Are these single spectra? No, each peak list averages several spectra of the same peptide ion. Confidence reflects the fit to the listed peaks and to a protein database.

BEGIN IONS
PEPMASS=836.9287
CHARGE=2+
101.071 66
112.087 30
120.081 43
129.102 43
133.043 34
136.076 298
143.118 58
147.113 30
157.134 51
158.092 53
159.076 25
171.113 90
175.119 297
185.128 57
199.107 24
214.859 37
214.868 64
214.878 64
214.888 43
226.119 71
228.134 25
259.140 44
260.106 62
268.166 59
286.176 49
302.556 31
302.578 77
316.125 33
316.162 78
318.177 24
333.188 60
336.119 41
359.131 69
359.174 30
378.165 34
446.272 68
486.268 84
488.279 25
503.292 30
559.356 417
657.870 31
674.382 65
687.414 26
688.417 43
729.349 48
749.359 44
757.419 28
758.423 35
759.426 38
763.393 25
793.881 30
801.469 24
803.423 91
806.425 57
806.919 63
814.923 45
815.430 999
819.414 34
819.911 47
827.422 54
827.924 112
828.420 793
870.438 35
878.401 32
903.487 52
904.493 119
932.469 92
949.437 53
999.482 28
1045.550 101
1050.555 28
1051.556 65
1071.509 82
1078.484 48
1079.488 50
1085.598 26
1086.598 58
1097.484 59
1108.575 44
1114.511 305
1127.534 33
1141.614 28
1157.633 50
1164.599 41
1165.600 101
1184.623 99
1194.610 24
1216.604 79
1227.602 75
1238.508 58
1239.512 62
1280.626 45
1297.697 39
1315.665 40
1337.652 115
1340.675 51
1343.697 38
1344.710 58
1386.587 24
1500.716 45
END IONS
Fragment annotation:
828.42,p-17^2+
559.36,y5
1114.51,b9
175.12,y1
827.92,p-18^2+
1045.55,y9
1184.62,y10-17
932.47,y8
803.42,y7
316.16,y3-17
1227.60,b10
446.27,y4
674.38,y6
333.19,y3
1097.48,b9-17
158.09,y1-17
1340.68,b11
259.14,y2-17
1297.70,y11-17
870.44,b7
657.87,y11^2+
112.09,Imm-R-17
999.48,b8
763.39,y13-18^2+
Top hit: [+42.0106]-SNN[+0.9840]IRIEEDLLGTR (more likely than not, 65%) or [+42.0106]-SN[+0.9840]NIRIEEDLLGTR (less likely, 30%)
Same sequence; the site is what is uncertain.
Taxon: Escherichia coli

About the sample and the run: Organism(s): Escherichia coli. For these spectra the fragmentation method was HCD.